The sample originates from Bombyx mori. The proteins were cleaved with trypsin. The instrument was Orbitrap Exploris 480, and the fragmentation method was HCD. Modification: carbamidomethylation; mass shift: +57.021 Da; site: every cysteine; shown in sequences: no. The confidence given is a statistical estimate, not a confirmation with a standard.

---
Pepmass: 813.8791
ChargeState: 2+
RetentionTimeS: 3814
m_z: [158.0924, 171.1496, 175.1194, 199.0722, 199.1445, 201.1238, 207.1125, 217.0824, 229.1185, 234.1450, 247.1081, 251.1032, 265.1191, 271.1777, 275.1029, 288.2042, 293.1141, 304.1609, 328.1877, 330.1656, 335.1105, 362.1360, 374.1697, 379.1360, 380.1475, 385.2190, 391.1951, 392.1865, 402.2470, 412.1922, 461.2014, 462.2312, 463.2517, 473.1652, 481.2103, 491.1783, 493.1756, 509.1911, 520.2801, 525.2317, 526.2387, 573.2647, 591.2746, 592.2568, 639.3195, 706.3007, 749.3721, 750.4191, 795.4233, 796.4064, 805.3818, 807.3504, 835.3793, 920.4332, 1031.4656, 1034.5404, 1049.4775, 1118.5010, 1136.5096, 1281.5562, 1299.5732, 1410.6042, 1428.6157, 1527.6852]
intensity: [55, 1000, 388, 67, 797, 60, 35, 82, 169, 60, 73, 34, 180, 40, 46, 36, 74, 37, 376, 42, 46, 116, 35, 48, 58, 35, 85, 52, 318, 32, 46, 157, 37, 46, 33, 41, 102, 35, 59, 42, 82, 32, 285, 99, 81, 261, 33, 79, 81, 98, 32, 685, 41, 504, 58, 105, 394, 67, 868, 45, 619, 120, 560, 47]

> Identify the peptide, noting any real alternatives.
VVEYSELTDEASER (99%)

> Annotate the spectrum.
175.1194 y1 | 304.1609 y2 | 391.1951 y3 | 462.2312 y4 | 591.2746 y5 | 706.3007 y6 | 807.3504 y7 | 920.4332 y8 | 1049.4775 y9 | 1136.5096 y10 | 1299.5732 y11 | 1428.6157 y12 | 1527.6852 y13 | 199.1445 b2 | 328.1877 b3 | 158.0924 y1-17 | 374.1697 y3-17 | 573.2647 y5-18 | 1031.4656 y9-18 | 1118.5010 y10-18 | 1281.5562 y11-18 | 1410.6042 y12-18 | 171.1496 a2 | 199.0722 internal SE-18 | 201.1238 internal VE-28 | 217.0824 internal SE | 229.1185 internal VE | 251.1032 internal YS | 265.1191 internal EY-28 | 275.1029 internal EY-18 | 293.1141 internal EY | 330.1656 internal SEL | 362.1360 internal EYS-18 | 380.1475 internal EYS | 509.1911 internal EYSE

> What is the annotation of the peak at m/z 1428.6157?
That's y12 at m/z 1428.6157, in other words the last 12 residues (EYSELTDEASER), charge 1+.

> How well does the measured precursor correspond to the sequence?
The computed m/z is 813.8783; the error is therefore +1.0 ppm.

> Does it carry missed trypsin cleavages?
No missed sites.